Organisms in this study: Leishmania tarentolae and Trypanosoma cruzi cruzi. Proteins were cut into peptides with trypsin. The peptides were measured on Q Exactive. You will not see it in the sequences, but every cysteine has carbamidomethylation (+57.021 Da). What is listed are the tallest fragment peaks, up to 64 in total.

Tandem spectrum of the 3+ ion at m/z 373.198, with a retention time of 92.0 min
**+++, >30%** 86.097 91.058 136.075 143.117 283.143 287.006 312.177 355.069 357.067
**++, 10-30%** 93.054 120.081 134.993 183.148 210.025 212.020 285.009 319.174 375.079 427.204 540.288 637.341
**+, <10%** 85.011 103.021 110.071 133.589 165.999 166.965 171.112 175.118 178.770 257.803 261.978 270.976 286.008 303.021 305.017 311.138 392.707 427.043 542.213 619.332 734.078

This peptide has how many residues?
Residue count: 9.

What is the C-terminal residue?
Arginine, R.

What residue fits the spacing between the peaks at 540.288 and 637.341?
The spacing of 97.053 matches proline (P), whose residue mass is 97.053.

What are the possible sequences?
GLYFPIN[+0.9840]HR
Posterior probability: 0.99

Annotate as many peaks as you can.
136.08 imm. Y
312.18 y2
143.12 a2
86.10 imm. L/I
283.14 internal YF-CO
120.08 imm. F
427.20 y3
319.17 y5++
637.34 y5
540.29 y4
175.12 y1
171.11 b2
311.14 internal YF
392.71 y6++
110.07 imm. H

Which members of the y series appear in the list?
y1, y2, y3, y4, y5 and y6.

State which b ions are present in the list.
b2.

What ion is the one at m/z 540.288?
You are looking at y4 at m/z 540.288, which corresponds to the last 4 residues (INHR), charge 1+.

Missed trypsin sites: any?
Zero.